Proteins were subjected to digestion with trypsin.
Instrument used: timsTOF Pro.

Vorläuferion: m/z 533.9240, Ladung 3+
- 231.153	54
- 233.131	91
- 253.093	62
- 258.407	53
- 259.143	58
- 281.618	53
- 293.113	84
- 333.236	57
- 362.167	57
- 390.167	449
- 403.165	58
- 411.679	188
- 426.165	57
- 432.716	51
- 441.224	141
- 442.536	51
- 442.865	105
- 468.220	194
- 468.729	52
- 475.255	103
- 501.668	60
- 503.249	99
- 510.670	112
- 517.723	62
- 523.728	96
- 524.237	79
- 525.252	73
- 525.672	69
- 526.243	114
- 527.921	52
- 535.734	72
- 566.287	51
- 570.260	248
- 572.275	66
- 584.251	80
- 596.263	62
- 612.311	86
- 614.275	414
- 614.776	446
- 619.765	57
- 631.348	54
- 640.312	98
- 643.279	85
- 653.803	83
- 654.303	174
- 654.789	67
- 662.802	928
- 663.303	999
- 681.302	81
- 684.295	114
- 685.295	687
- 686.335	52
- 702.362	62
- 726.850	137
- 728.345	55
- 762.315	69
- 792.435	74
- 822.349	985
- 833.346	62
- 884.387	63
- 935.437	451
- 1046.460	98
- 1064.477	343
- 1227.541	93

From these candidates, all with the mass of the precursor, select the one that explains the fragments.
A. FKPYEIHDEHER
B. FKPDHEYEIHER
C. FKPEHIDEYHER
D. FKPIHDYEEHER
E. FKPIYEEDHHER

Best fit: A

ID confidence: 0.99
Fragment matches: {"441.224": "y(3)", "570.260": "y(4)", "685.295": "y(5)", "822.349": "y(6)", "411.679": "y(6)++", "935.437": "y(7)", "468.220": "y(7)++", "1064.477": "y(8)", "1227.541": "y(9)", "614.275": "y(9)++", "662.802": "y(10)++", "726.850": "y(11)++", "403.165": "y(6)-NH3++", "1046.460": "y(8)-H2O", "653.803": "y(10)-H2O++", "259.143": "b(2)-NH3", "527.921": "p-H2O+++", "253.093": "int(HD)", "293.113": "int(YE)", "390.167": "int(PYE)", "503.249": "int(PYEI)", "640.312": "int(PYEIH)", "614.776": "y(9)++ 13C", "663.303": "y(10)++ 13C"}